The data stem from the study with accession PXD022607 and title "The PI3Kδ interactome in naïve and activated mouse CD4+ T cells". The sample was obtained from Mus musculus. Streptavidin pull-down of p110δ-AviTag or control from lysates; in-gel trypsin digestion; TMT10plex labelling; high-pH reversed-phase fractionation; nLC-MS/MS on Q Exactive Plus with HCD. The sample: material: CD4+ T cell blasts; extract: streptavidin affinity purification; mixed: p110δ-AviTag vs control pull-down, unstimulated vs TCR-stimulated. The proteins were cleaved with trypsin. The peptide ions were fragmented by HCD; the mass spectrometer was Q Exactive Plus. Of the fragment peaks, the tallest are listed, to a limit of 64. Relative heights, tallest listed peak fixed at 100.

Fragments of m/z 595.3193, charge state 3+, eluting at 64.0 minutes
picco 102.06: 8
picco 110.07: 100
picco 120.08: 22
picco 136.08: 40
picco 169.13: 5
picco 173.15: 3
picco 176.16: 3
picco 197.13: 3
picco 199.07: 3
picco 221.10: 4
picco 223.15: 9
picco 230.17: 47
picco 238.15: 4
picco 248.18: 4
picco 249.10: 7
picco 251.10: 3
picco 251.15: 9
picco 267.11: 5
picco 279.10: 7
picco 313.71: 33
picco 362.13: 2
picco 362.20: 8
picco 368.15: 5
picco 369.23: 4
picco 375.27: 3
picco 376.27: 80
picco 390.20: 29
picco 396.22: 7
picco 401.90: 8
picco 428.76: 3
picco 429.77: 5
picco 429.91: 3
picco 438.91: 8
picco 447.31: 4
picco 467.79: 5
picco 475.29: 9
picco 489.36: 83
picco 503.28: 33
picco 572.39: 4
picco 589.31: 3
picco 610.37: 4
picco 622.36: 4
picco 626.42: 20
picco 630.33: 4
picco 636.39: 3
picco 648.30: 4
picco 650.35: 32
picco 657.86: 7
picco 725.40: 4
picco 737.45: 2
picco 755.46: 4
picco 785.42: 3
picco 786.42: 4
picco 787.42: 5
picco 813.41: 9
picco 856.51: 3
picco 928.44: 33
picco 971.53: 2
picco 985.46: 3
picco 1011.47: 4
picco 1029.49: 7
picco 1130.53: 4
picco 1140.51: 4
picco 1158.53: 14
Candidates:
1) (+229.16)-C(+57.02)IFYDTEHLK(+229.16) (99%)
Molecular formula: C76[13C]8H128N16[15N]2O22S | Precursor mass error: -1.1 ppm | Explained intensity: 86% | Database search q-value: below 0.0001 | Species: Mus musculus | Neutral mass: 1782.936 Da | Order not shown by the fragments: none
Interpreted peaks:
102.06 → immonium E
110.07 → immonium H
120.08 → immonium F
136.08 → immonium Y
223.15 → int. HL-CO
230.17 → cleaved tag
249.10 → int. EH-H2O
251.10 → int. YD-CO
251.15 → int. HL
267.11 → int. EH
279.10 → int. YD
313.71 → y3++
362.20 → a1
368.15 → int. TEH
369.23 → y4-H2O++
376.27 → y1
390.20 → b1
428.76 → y5++
475.29 → a2
489.36 → y2
503.28 → b2
589.31 → precursor-H2O+++
622.36 → a3
626.42 → y3
648.30 → b8++
650.35 → b3
737.45 → y4-H2O
755.46 → y4
785.42 → a4
813.41 → b4
856.51 → y5
928.44 → b5
971.53 → y6
1011.47 → b6-H2O
1029.49 → b6
1130.53 → a7
1140.51 → b7-H2O
1158.53 → b7